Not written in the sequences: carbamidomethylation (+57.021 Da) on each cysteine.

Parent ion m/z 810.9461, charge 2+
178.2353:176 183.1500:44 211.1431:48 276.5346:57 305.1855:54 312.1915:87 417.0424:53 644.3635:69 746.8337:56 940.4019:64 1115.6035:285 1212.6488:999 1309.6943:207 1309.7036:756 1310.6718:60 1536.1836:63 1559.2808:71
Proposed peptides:
1. LPTPPPSVSTPLEASK (0.90)
Molecular formula: C73H121N17O24; Explained intensity: 74%; Bonds covered: 6 of 15; Protein match: Zinc finger CCCH domain-containing protein 14 (LOC113495671, A0A7E5VPS4); Position in protein: 317-332; Protein's organism: Trichoplusia ni; Stretches of unproven order: L1-P2, P6-T10, P11-E13, A14-K16
Matched peaks: a2 (183.1500), b2 (211.1431), y3 (305.1855), b3 (312.1915), y6 (644.3635), y11 (1115.6035), y12 (1212.6488), y13 (1309.7036)

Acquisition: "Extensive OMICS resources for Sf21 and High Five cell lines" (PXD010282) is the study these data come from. Species in the dataset: Spodoptera frugiperda and Trichoplusia ni. Experimental condition: strain: High Five; material: cells; extract: tryptic peptides, high pH reversed-phase prefractionated; method: MaxQuant Andromeda peak list, HCD FTMS. The peptides come from proteins digested with trypsin. Fragment peaks have been charge-reduced to 1+ wherever their charge could be determined.